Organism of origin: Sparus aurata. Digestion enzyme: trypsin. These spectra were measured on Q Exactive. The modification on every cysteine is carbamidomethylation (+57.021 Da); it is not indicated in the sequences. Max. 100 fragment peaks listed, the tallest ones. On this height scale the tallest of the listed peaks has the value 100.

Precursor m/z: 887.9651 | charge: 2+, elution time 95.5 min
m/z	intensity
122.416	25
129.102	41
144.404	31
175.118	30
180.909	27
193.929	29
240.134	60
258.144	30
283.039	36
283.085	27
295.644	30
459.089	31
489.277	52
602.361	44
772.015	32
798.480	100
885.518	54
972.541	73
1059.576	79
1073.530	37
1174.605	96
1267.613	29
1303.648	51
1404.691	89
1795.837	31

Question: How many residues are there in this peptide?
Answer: 17 residues long.

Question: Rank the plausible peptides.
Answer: GLSLTEDSSSPVISNLR
Confidence: 99%

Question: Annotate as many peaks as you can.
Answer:
175.118 → y1+
240.134 → b3-H2O+
258.144 → b3+
489.277 → y4+
602.361 → y5+
798.480 → y7+
885.518 → y8+
972.541 → y9+
1059.576 → y10+
1174.605 → y11+
1303.648 → y12+
1404.691 → y13+

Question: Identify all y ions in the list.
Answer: y1, y4, y5, y7, y8, y9, y10, y11, y12 and y13.

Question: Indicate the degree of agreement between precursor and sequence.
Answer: That is an error of +2.7 ppm, since the calculated m/z is 887.9627.

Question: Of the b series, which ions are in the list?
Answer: b3.

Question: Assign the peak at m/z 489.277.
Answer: m/z 489.277 represents y4+, namely the last 4 residues (SNLR), charge 1+.